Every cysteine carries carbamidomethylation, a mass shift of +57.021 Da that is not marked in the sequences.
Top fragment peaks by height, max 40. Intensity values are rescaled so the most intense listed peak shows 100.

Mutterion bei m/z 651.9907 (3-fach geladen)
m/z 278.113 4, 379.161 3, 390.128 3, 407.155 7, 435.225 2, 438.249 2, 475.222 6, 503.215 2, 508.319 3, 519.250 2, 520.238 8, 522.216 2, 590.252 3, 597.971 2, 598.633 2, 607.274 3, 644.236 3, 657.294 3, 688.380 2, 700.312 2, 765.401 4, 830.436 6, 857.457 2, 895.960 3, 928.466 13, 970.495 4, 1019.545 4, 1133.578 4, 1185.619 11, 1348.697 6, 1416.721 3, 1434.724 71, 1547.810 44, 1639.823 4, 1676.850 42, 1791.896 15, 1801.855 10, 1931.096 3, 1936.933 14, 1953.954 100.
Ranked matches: {"YNELSYK(+86.04)TIVHESER": "90%"}
Formula: C86H132N22O30; Cleavages seen: 8 of 14; Species: Mus musculus; Neutral mass: 1952.950 Da
Ion assignments:
m/z 278.113 4 (b2+), 379.161 3 (a3+), 390.128 3 (b3-NH3+), 407.155 7 (b3+), 435.225 2 (y7++), 438.249 2 (?), 475.222 6 (?), 503.215 2 (b4-NH3+), 508.319 3 (?), 519.250 2 (?), 520.238 8 (b4+), 522.216 2 (?), 590.252 3 (?), 597.971 2 (?), 598.633 2 (?), 607.274 3 (b5+), 644.236 3 (?), 657.294 3 (y5+), 688.380 2 (?), 700.312 2 (?), 765.401 4 (y12-H2O++), 830.436 6 (?), 857.457 2 (?), 895.960 3 (?), 928.466 13 (?), 970.495 4 (y8+), 1019.545 4 (?), 1133.578 4 (?), 1185.619 11 (?), 1348.697 6 (?), 1416.721 3 (b11-H2O+), 1434.724 71 (b11+), 1547.810 44 (y12+), 1639.823 4 (?), 1676.850 42 (y13+), 1791.896 15 (?), 1801.855 10 (?), 1931.096 3 (?), 1936.933 14 (?), 1953.954 100 (p+).

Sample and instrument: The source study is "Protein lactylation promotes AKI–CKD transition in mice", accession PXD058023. The sample is from Mus musculus. The sample: material: kidney. Digestion protease: trypsin. The mass spectrometer used for acquisition was timsTOF Pro. Peaks come from MaxQuant's processed lists, in which most multiply charged fragments are given as 1+.